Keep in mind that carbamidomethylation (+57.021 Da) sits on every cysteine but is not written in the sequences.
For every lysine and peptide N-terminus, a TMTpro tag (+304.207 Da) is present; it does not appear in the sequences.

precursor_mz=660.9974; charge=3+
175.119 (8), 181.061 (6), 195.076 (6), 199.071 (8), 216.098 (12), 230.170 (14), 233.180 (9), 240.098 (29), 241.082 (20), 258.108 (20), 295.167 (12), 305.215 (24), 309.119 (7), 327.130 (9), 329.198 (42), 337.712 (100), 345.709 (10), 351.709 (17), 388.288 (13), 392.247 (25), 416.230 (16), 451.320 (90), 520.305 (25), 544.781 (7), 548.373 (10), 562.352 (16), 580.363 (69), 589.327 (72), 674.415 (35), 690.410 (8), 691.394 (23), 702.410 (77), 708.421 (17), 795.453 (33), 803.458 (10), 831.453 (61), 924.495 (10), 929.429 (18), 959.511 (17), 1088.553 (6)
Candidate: SQS[Phospho]IEQESQEK, almost certain, 99%
Modifications: phosphorylation on S3; Formula: C67[13C]14H136N17[15N]4O33P; Calculated monoisotopic mass: 1979.9698 Da; Intensity explained: 66%; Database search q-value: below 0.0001; Source protein: Pre-mRNA-splicing factor 38B (PRPF38B, Q5VTL8); Location: 527-537; Protein's organism: Homo sapiens; Stretches of unproven order: S3-E5
Interpreted peaks: 451.320: y1; 580.363: y2; 708.421: y3; 795.453: y4; 924.495: y5; 392.247: b1; 520.305: b2; 929.429: b5; 562.352: y2-18; 690.410: y3-18; 691.394: y3-17; 345.709: y3-18^2; 589.327: b3-98; 702.410: b4-98; 831.453: b5-98; 959.511: b6-98; 1088.553: b7-98; 216.098: internal-SQ; 240.098: internal-EQ-18; 258.108: internal-EQ; 305.215: tag ion

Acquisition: The sample was sourced from Homo sapiens. Recorded for this sample: material: cortical organoids. Proteolysis was carried out with trypsin. How were the spectra acquired? On Orbitrap Fusion Lumos, using HCD.